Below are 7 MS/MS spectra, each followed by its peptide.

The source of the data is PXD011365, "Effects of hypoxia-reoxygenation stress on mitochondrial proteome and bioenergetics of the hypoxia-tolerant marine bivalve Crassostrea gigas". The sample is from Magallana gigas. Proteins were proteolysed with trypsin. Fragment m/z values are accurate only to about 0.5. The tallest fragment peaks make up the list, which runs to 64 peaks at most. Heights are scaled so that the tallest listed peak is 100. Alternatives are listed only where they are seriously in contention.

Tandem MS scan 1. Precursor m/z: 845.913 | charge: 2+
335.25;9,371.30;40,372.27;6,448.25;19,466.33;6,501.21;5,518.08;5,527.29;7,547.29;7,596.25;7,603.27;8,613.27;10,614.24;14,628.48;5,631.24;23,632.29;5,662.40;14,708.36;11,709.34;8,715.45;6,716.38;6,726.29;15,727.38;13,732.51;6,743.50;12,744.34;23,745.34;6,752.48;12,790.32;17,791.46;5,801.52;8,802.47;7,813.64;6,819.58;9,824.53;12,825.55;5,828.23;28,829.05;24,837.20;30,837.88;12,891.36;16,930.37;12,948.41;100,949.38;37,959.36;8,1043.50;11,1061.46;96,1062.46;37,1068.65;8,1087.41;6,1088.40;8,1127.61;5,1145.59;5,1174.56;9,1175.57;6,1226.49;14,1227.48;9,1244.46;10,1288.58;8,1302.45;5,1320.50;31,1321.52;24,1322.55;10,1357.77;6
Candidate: IVEMMQDESTGVPVR
Confidence in the match: 90%
Not ruled out: none
Chemical formula: C70H119N19O25S2
Matched intensity: 17%
Marked peaks:
m/z 371.30: y3 +PVR
m/z 527.29: y5 +GV
m/z 628.48: y6 +T
m/z 1087.41: y10
m/z 732.51: b6
m/z 1320.50: b12
m/z 1302.45: b12-H2O
m/z 837.20: precursor-H2O^2
m/z 372.27: y3+i
m/z 1321.52: b12+i

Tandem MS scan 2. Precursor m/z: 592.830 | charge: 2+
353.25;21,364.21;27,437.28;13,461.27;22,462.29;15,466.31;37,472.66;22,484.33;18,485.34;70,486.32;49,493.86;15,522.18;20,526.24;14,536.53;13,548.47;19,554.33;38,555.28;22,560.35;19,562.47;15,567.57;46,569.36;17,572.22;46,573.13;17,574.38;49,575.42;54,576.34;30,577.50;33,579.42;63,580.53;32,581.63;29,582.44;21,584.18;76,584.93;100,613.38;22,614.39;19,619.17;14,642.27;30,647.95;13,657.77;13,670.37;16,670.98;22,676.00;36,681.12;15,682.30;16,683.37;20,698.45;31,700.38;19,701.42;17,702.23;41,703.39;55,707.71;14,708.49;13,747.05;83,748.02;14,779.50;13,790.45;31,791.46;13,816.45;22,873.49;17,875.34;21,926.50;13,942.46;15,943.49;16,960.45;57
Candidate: ELTDLQPQLK
Confidence in the match: 90%
Not ruled out: none
Chemical formula: C52H89N13O18
Matched intensity: 19%
Marked peaks:
m/z 485.34: y4
m/z 613.38: y5 +Q
m/z 942.46: y8 +TDL
m/z 572.22: b5
m/z 700.38: b6 +Q
m/z 554.33: b5-H2O
m/z 682.30: b6-H2O
m/z 683.37: b6-NH3
m/z 584.18: precursor-H2O^2
m/z 573.13: b5+i

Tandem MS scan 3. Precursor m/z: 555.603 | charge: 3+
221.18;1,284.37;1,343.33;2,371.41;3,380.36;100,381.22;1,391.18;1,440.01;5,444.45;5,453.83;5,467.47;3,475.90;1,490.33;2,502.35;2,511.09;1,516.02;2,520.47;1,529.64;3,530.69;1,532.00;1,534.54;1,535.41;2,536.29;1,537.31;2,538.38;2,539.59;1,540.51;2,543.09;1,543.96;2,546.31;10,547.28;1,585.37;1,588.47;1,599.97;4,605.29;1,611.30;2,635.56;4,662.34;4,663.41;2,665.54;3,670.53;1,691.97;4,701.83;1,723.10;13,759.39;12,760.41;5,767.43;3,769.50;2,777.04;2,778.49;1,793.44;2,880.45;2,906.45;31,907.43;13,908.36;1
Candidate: GYDMKPTIPGDSLDR
Confidence in the match: 99%
Not ruled out: none
Chemical formula: C71H113N19O25S
Matched intensity: 68%
Protein match: 28S ribosomal protein S30, mitochondrial (CGI_10026988, K1QT41)
Location: 500-514
Marked peaks:
m/z 662.34: y6
m/z 759.39: y7 +P
m/z 380.36: y7^2
m/z 599.97: y11^2
m/z 665.54: y12^2 +M
m/z 723.10: y13^2 +D
m/z 906.45: b8
m/z 453.83: b8^2
m/z 502.35: b9^2 +P
m/z 663.41: y6+i
m/z 760.41: y7+i
m/z 907.43: b8+i

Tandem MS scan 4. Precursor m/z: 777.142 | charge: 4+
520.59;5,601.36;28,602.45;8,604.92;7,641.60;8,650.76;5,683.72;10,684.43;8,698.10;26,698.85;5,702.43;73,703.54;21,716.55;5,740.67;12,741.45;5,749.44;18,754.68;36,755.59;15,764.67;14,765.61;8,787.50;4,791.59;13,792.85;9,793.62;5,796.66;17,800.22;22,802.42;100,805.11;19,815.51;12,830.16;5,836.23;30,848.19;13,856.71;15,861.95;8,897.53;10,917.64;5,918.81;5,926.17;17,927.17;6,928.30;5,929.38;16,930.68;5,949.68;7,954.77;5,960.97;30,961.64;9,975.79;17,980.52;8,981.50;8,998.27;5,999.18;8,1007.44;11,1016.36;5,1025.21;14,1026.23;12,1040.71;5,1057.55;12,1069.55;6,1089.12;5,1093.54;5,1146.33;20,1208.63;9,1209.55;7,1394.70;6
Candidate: AELEKDYMIDWITNQVVQNITPDLEK
Confidence in the match: 99%
Not ruled out: none
Chemical formula: C138H217N33O46S
Matched intensity: 52%
Marked peaks:
m/z 601.36: y5
m/z 702.43: y6 +T
m/z 815.51: y7 +I
m/z 929.38: y8 +N
m/z 1057.55: y9 +Q
m/z 749.44: y13^2
m/z 800.22: y14^2 +T
m/z 856.71: y15^2 +I
m/z 949.68: y16^2 +W
m/z 1007.44: y17^2 +D
m/z 980.52: b8
m/z 1093.54: b9 +I
m/z 1208.63: b10 +D
m/z 604.92: b10^2
m/z 1394.70: b11 +W
m/z 698.10: b11^2
m/z 754.68: b12^2 +I
m/z 805.11: b13^2 +T
m/z 861.95: b14^2 +N
m/z 926.17: b15^2 +Q
m/z 975.79: b16^2 +V
m/z 1025.21: b17^2 +V
m/z 1089.12: b18^2 +Q
m/z 1146.33: b19^2 +N
m/z 684.43: y6-H2O
m/z 602.45: y5+i
m/z 703.54: y6+i
m/z 1209.55: b10+i

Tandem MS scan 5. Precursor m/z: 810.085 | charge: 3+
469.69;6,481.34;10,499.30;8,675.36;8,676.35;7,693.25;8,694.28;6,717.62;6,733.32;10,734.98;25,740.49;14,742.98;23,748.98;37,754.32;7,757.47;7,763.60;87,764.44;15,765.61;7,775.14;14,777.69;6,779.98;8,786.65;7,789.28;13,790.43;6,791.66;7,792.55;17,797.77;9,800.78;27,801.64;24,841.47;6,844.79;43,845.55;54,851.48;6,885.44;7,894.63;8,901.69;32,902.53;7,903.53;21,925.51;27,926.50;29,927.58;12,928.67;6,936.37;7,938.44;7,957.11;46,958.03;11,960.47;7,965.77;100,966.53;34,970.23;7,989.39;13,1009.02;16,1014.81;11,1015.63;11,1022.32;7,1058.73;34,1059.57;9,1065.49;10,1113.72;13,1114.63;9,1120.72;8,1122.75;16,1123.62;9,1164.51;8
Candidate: AIQSVQLYGPTNFAPC[Carbamidomethyl]INHVAK
Confidence in the match: 90%
Not ruled out: none
Chemical formula: C109H170N30O31S
Matched intensity: 42%
Marked peaks:
m/z 841.47: y7
m/z 938.44: y8 +P
m/z 734.98: y13^2
m/z 763.60: y14^2 +G
m/z 844.79: y15^2 +Y
m/z 901.69: y16^2 +L
m/z 965.77: y17^2 +Q
m/z 1058.73: y19^2 +SV
m/z 1122.75: y20^2 +Q
m/z 748.98: y20^3
m/z 499.30: b5
m/z 740.49: b7 +QL
m/z 903.53: b8 +Y
m/z 960.47: b9 +G
m/z 1113.72: y20-H2O^2
m/z 885.44: b8-H2O

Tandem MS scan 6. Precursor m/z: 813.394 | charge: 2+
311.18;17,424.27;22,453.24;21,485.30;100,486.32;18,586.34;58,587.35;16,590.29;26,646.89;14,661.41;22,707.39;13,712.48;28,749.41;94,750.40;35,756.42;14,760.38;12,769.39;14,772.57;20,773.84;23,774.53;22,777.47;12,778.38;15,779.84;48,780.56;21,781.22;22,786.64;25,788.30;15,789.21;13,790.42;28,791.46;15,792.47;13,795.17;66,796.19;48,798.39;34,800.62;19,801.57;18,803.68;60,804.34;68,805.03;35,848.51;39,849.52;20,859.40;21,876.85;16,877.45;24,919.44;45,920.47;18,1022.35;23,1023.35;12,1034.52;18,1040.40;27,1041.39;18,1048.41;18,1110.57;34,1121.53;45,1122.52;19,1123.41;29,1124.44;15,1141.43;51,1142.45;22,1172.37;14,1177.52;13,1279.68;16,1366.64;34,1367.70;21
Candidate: MQSSASDAVYTPLQK
Confidence in the match: 99%
Not ruled out: none
Chemical formula: C69H112N18O25S
Matched intensity: 51%
Marked peaks:
m/z 485.30: y4
m/z 586.34: y5 +T
m/z 749.41: y6 +Y
m/z 848.51: y7 +V
m/z 919.44: y8 +A
m/z 1034.52: y9 +D
m/z 1121.53: y10 +S
m/z 1279.68: y12 +SA
m/z 1366.64: y13 +S
m/z 707.39: b7
m/z 778.38: b8 +A
m/z 877.45: b9 +V
m/z 1040.40: b10 +Y
m/z 1141.43: b11 +T
m/z 859.40: b9-H2O
m/z 1022.35: b10-H2O
m/z 1123.41: b11-H2O
m/z 804.34: precursor-H2O^2
m/z 486.32: y4+i
m/z 587.35: y5+i
m/z 750.40: y6+i
m/z 849.52: y7+i
m/z 920.47: y8+i
m/z 1041.39: b10+i
m/z 1122.52: y10+i
m/z 1142.45: b11+i
m/z 1367.70: y13+i

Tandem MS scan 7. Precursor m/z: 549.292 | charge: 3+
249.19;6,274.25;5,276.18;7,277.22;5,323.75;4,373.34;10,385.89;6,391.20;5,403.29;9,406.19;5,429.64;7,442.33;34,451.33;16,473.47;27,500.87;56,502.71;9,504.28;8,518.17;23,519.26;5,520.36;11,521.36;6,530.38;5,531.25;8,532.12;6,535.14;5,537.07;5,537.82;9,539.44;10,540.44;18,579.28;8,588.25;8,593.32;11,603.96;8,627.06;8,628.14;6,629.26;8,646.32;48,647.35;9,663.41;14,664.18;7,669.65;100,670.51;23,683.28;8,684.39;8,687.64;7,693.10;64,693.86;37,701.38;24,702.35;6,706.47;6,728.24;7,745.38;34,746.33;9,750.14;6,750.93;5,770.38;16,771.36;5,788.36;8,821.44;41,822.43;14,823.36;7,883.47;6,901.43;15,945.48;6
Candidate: MTNQLISIVQDQQK
Confidence in the match: 99%
Not ruled out: none
Chemical formula: C69H120N20O24S
Matched intensity: 42%
Protein match: Coiled-coil domain-containing protein 51 (A0A8W8LXY5)
Location: 212-225
Marked peaks:
m/z 403.29: y3 +QQK
m/z 518.17: y4 +D
m/z 646.32: y5 +Q
m/z 323.75: y5^2
m/z 745.38: y6 +V
m/z 373.34: y6^2
m/z 945.48: y8 +SI
m/z 473.47: y8^2
m/z 588.25: b5
m/z 701.38: b6 +I
m/z 788.36: b7 +S
m/z 901.43: b8 +I
m/z 451.33: b8^2
m/z 500.87: b9^2 +V
m/z 629.26: y5-NH3
m/z 683.28: b6-H2O
m/z 770.38: b7-H2O
m/z 883.47: b8-H2O
m/z 442.33: b8-H2O^2
m/z 519.26: y4+i
m/z 647.35: y5+i
m/z 702.35: b6+i
m/z 746.33: y6+i